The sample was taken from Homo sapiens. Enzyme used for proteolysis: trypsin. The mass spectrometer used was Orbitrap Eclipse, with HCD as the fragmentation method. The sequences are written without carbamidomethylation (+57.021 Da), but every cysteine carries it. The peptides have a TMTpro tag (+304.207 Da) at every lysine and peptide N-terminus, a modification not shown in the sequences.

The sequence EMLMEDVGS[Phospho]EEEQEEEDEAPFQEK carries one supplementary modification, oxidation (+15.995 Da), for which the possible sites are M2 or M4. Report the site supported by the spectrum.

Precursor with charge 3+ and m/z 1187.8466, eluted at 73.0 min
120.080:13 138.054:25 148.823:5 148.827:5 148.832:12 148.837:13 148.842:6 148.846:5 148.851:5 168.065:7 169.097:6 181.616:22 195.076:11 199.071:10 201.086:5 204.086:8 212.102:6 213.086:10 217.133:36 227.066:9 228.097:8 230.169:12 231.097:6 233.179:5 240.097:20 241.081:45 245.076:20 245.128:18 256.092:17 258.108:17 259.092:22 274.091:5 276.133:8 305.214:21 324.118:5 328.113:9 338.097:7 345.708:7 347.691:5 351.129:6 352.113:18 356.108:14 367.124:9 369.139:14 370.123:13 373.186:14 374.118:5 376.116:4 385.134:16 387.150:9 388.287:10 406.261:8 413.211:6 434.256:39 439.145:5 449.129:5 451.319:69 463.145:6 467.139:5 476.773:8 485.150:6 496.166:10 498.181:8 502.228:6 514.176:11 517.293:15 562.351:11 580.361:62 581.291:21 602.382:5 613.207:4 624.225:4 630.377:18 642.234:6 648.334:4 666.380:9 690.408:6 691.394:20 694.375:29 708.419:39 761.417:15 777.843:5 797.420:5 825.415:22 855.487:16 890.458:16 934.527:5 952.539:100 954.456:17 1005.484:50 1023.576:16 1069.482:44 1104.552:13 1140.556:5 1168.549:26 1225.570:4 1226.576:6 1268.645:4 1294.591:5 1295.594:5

The modified residue is M2: EM[Oxidation]LMEDVGS[Phospho]EEEQEEEDEAPFQEK. The fragment evidence, b2 at 581.291 and b3 at 694.375, agrees with M2 but not with M4.

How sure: 0.99
What each peak is:
  952.539 y5
  451.319 y1
  580.361 y2
  1005.484 b6-CH4SO
  241.081 int EE-H2O
  1069.482 b6
  434.256 b1
  708.419 y3
  217.133 int PF-CO
  694.375 b3
  1168.549 b7
  825.415 b4
  259.092 int EE
  305.214 intact tag
  581.291 b2
  691.394 y3-NH3
  245.076 int ED
  240.097 int EQ-H2O
  245.128 int PF
  630.377 b3-CH4SO
  258.108 int EQ
  954.456 b5
  855.487 y4
  1023.576 y6
  890.458 b5-CH4SO
  761.417 b4-CH4SO
  517.293 b2-CH4SO
  373.186 int PFQ
  369.139 int EEQ-H2O
  356.108 int EED-H2O
  1104.552 b7-CH4SO
  120.080 imm F
  562.351 y2-H2O
  666.380 a3
  227.066 int ED-H2O
  387.150 int EEQ
  276.133 int FQ
  476.773 y5^2+
  406.261 a1
  345.708 y3-H2O^2+
  502.228 int PFQE
  1226.576 b8 isotope
  231.097 int EE-CO
  690.408 y3-H2O
  169.097 int AP
  201.086 int EA
  934.527 y5-H2O
  1140.556 a7
  374.118 int EED
  1295.594 b9-H3PO4 isotope
  797.420 a4
  1294.591 b9-H3PO4
  1225.570 b8
  376.116 int MED